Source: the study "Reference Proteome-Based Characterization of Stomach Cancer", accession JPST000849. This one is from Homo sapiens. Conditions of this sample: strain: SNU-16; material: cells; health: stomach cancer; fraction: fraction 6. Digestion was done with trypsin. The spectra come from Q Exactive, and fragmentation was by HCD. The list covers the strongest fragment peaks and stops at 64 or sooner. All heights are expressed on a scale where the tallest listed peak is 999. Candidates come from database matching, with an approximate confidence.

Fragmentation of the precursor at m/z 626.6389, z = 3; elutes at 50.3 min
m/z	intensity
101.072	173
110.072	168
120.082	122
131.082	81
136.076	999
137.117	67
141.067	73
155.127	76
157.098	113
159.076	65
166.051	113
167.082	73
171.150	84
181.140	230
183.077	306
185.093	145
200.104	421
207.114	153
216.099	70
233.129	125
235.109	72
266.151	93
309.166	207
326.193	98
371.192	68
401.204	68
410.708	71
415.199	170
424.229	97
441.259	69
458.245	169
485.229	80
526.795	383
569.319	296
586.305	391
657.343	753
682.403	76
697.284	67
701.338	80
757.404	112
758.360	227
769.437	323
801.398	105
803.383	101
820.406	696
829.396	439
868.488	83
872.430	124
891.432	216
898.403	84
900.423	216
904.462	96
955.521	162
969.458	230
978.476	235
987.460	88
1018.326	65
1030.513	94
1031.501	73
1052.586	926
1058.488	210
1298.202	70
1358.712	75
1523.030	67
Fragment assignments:
* 101.072 = Imm-Q
* 131.082 = internal AS-CO
* 136.076 = Imm-Y
* 141.067 = internal AS-H2O
* 159.076 = internal AS
* 181.140 = y1
* 200.104 = internal AQ
* 207.114 = internal AY-CO
* 235.109 = internal AY
* 309.166 = b2-NH3
* 326.193 = b2
* 410.708 = y6^2
* 415.199 = b7^2
* 458.245 = y3
* 485.229 = b9-H2O^2
* 586.305 = b4
* 657.343 = y5
* 701.338 = b5
* 758.360 = b6
* 801.398 = a7
* 803.383 = y6-NH3
* 820.406 = y6
* 829.396 = b7
* 891.432 = y7
* 900.423 = b8
* 969.458 = b9-H2O
* 978.476 = y8
* 987.460 = b9
* 1030.513 = a10
* 1031.501 = y9-H2O
* 1058.488 = b10
Interpretation: YR[Label:13C(6)]PYDGAASAYAQNYR[Label:13C(6)] - almost certain, 99%
Mods: a heavy SILAC label on R2 and a heavy SILAC label on R16
Precursor error: +2.8 ppm
Explained intensity: 60%
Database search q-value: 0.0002
Protein match: Protein transport protein Sec16A (SEC16A, O15027)
Protein positions: 1199-1214